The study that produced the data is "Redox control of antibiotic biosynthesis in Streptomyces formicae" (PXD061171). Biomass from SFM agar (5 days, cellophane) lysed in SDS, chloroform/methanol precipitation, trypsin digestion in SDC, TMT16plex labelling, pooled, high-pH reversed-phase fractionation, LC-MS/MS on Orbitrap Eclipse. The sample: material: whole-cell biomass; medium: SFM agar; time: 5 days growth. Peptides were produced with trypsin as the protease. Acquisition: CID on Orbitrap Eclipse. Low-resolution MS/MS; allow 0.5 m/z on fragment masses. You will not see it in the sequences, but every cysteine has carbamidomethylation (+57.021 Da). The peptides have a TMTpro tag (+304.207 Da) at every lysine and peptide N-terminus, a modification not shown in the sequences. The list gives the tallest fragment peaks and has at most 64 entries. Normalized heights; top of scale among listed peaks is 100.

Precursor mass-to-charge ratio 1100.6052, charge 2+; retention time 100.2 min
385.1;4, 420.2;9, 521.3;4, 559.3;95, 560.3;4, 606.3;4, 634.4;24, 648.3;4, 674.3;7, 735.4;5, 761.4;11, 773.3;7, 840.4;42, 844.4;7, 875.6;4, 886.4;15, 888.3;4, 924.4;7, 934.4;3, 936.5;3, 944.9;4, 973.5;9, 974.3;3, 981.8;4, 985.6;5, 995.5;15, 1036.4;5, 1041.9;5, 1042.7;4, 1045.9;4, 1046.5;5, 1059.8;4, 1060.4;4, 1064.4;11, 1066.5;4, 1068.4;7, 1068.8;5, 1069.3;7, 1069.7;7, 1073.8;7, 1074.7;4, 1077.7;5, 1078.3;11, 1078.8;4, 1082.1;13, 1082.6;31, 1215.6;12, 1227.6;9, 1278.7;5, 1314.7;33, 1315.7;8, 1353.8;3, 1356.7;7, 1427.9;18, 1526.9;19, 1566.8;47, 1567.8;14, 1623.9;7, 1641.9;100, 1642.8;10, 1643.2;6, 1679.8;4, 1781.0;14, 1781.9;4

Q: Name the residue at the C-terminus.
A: R, arginine.

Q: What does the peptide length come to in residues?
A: 17 residues in total.

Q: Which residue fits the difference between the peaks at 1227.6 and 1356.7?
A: Measured gap 129.1 versus residue mass 129.0: a match to glutamate (E).

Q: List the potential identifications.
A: DTLPIEELVLVDPATDR
ID confidence: 99%

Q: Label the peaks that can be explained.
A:
mz,ion
1641.9,b12+
559.3,y5+
1566.8,y14+
840.4,y15++
1314.7,b9+
634.4,b3+
1526.9,b11+
1427.9,b10+
886.4,y8+
1781.0,y16+
1567.8,y14+ iso1
1215.6,b8+
1642.8,b12+ iso1
420.2,b1+
1227.6,y11+
973.5,b6+
1315.7,b9+ iso1
674.3,y6+
1356.7,y12+
1623.9,b12-H2O+
844.4,b5+
773.3,y7+
985.6,y9+
735.4,y13++
606.3,a3+
560.3,y5+ iso1
521.3,b2+
1679.8,y15+
1781.9,y16+ iso1
974.3,b6+ iso1

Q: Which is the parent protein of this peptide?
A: 6-phospho-beta-glucosidase (KY5_2803, A0A291Q7X4), residues 25 to 41.

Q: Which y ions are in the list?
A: y5, y6, y7, y8, y9, y11, y12, y13, y14, y15 and y16.

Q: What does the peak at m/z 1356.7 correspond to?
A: The m/z 1356.7 peak is y12+, meaning the last 12 residues (EELVLVDPATDR), charge 1+.